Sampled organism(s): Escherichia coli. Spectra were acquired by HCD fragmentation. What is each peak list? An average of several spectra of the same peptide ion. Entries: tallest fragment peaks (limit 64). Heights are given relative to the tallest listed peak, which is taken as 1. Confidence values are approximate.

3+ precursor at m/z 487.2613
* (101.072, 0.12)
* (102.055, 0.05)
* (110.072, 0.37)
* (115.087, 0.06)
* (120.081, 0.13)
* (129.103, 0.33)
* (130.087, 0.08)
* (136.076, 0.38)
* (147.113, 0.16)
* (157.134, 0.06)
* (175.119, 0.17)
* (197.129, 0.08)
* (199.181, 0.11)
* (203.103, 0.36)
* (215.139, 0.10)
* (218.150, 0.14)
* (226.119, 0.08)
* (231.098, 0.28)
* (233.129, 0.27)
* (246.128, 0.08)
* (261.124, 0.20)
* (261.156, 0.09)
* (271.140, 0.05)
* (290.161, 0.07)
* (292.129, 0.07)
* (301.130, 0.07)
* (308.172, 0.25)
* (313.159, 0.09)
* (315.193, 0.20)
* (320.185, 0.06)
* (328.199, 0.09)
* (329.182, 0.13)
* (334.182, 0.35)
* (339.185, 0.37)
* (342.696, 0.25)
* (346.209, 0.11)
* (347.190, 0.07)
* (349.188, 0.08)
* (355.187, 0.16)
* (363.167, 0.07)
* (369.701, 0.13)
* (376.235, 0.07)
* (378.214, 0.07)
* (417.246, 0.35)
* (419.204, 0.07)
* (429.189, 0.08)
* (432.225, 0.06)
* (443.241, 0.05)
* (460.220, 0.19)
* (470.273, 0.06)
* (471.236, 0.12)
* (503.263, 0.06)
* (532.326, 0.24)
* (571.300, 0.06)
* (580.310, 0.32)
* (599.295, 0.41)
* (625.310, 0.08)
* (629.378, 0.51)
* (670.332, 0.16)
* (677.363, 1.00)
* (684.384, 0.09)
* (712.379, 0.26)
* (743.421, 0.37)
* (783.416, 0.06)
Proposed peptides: {"GLHYQLAPYAQAK": "99%"}
Mods: none | Chemical formula: C68H102N18O18 | Monoisotopic mass: 1458.7619 Da | Matched intensity: 57% | Order not shown by the fragments: G1-H3
Ion assignments: imm Q (101.072), imm H (110.072), y1-H2O (129.103), y1-NH3 (130.087), imm Y (136.076), y1 (147.113), y2 (218.150), internal PY-CO (233.129), internal PY (261.124), internal AQA (271.140), b3-H2O (290.161), internal YQ (292.129), internal HY (301.130), b3 (308.172), y3-H2O (328.199), y3-NH3 (329.182), y6++ (339.185), y3 (346.209), internal YAQ (363.167), y4 (417.246), internal HYQ (429.189), b8-NH3++ (432.225), a4 (443.241), internal PYAQ (460.220), b4 (471.236), a5 (571.300), y5 (580.310), b5 (599.295), y6 (677.363), a6 (684.384), b6 (712.379), b7 (783.416)